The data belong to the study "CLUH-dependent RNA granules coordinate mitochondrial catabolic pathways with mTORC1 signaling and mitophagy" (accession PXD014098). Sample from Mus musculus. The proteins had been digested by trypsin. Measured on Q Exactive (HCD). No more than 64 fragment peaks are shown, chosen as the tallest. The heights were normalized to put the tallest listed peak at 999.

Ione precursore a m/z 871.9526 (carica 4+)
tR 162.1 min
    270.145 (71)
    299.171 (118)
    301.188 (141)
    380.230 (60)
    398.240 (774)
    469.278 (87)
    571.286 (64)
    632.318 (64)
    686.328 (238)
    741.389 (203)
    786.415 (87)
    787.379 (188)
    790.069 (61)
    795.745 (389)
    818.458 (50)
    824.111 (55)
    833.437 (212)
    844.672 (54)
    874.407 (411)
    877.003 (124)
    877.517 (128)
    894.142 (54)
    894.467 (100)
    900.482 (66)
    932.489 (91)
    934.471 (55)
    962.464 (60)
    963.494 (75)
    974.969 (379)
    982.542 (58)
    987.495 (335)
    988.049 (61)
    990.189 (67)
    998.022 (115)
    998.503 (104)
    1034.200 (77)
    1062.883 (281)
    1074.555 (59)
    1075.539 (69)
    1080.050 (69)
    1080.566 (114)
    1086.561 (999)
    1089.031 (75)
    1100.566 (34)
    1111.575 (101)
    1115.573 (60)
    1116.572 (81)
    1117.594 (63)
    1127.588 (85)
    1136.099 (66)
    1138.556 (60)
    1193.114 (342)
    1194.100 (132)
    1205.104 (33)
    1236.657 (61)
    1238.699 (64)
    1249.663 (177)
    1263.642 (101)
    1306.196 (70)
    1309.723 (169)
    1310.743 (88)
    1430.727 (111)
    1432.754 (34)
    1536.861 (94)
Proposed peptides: {"NIASMVRPGGLLVIDHRNYDYILSTGC[Carbamidomethyl]APPGK": "fairly high"}
Modified residues: carbamidomethylation on C27 | Formula: C153H246N44O45S2 | Precursor error: +1.7 ppm | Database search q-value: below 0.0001 | Protein: Glycine N-methyltransferase (Gnmt, Q9QXF8) | Residues: 160-191 | Protein's organism: Mus musculus
Peaks accounted for: b3 at 299.17, y3 at 301.19, y4-18 at 380.23, y4 at 398.24, y5 at 469.28, y12(2+) at 632.32, y7 at 686.33, b20(3+) at 741.39, y8 at 787.38, b21(3+) at 795.75, b22(3+) at 833.44, y9 at 874.41, y17(2+) at 974.97, y10 at 987.50, y27(3+) at 990.19, y29(3+) at 1062.88, y30(3+) at 1086.56, y19(2+) at 1089.03, y11 at 1100.57, b20(2+) at 1111.58, y20(2+) at 1138.56, b21(2+) at 1193.11, b22(2+) at 1249.66, y12 at 1263.64, b23(2+) at 1306.20, b15 at 1536.86